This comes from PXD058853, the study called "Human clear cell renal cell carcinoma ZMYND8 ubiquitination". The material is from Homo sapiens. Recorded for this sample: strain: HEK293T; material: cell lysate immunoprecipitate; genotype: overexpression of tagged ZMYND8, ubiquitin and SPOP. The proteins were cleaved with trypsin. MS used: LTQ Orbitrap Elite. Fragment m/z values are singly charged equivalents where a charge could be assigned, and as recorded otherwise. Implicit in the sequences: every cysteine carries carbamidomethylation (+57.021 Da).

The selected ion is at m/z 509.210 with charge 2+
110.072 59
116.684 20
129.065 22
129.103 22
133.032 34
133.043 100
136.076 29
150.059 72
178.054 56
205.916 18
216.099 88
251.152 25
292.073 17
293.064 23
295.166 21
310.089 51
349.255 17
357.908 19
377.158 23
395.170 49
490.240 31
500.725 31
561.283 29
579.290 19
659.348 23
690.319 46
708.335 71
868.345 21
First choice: EQHIAECM
Chance of being right: 99%
Modified residues: only the fixed ones; Intensity explained: 55%; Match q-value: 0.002; From protein: Large ribosomal subunit protein mL64 (GADD45GIP1, Q8TAE8); Residues: 118-125; Protein's organism: Homo sapiens; Cleavage: one end was not made by the enzyme
Assigned peaks: {"Imm-C(cam)": 133.043, "y(1)": 150.059, "b(6)": 708.335, "Imm-H": 110.072, "y(2)": 310.089, "b(3)": 395.170, "b(6)-H2O": 690.319, "b(4)-H2O": 490.240, "b(5)-H2O": 561.283, "internal-HI": 251.152, "b(3)-H2O": 377.158, "b(5)": 579.290}